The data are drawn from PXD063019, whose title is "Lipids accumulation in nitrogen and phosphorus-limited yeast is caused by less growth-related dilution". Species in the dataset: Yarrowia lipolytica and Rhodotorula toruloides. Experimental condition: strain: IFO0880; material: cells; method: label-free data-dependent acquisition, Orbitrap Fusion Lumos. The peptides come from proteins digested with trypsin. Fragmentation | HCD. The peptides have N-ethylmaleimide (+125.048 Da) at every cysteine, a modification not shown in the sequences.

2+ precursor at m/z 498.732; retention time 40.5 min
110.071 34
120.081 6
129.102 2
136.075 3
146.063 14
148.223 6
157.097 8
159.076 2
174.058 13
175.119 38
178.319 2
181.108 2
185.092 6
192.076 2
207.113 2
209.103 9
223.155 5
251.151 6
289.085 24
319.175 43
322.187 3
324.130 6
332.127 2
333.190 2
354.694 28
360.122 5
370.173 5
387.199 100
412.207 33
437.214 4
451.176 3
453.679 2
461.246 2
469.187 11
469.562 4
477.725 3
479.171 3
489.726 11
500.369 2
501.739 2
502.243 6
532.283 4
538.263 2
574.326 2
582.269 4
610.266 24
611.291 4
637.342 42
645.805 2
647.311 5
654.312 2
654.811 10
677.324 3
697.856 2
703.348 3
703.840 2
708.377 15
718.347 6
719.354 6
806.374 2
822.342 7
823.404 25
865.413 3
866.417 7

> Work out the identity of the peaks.
110.071 (H immonium) | 146.063 (a1) | 174.058 (b1) | 175.119 (y1) | 181.108 (internal AH-CO) | 209.103 (internal AH) | 223.155 (internal HI-CO) | 251.151 (internal HI) | 289.085 (b2) | 319.175 (y5²⁺) | 322.187 (internal AHI) | 324.130 (internal DAH) | 332.127 (a3) | 354.694 (y6²⁺) | 360.122 (b3) | 370.173 (y3-NH3) | 387.199 (y3) | 412.207 (y7²⁺) | 437.214 (internal DAHI) | 479.171 (b4-H2O) | 489.726 (precursor-H2O²⁺) | 582.269 (a5) | 610.266 (b5) | 637.342 (y5) | 708.377 (y6) | 806.374 (y7-NH3) | 822.342 (b7) | 823.404 (y7)

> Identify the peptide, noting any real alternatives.
[+42.0106]-MDAHIPDR
Estimated confidence: very high
Likely also present: SPSFAHFADAQSAR, charge 3, m/z 497.90; its peaks: 185.092 (b2) | 333.190 (y3) | 461.246 (y4) | 532.283 (y5) | 647.311 (y6) | 718.347 (y7) | 865.413 (y8)